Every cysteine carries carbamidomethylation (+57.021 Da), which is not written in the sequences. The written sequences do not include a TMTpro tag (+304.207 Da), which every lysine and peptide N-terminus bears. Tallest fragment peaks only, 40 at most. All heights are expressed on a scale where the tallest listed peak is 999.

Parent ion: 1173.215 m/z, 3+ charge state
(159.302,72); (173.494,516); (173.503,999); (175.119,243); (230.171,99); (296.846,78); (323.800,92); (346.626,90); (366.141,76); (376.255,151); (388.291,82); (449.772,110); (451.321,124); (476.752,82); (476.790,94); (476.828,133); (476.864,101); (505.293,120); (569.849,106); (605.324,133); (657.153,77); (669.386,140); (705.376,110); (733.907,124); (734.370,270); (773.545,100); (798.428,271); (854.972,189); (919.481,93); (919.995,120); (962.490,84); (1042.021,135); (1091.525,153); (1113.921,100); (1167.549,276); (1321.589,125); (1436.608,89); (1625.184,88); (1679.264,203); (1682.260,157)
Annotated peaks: p-NH3+++ 1167.549 | b9++ 798.428 | y6+ 734.370 | y1+ 175.119 | b10++ 854.972 | y9+ 1091.525 | b1+ 376.255 | b7++ 669.386 | y5+ 605.324 | y11+ 1321.589 | b8++ 733.907 | b2+ 505.293 | b4+ 705.376 | b11++ 919.481 | y12+ 1436.608 | y8+ 962.490
Proposed sequence: AEAEKAEEELEEDDDDELDETLSER - very high
Chemical formula: C132[13C]14H231N31[15N]4O64 | Monoisotopic mass: 3516.6248 Da | Share of listed intensity explained: 40% | Backbone bonds with an ion: 15 of 24 | Protein: Mitochondrial import receptor subunit TOM22 homolog (Tomm22, Q9CPQ3) | Precursor neutral mass: 3516.623 Da | Order not fixed by the main ion series: A3-E4, K5-E7, E12-D13, L18-D19, T21-E24

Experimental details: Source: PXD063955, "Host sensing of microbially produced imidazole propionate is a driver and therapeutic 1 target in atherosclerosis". The sample was prepared from Mus musculus. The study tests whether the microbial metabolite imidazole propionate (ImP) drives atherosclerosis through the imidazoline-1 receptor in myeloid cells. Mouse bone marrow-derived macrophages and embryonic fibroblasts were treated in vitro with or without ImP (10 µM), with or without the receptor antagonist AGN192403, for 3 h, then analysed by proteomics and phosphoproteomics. For digestion, trypsin was used. Instrument: Orbitrap Fusion (fragmentation by HCD).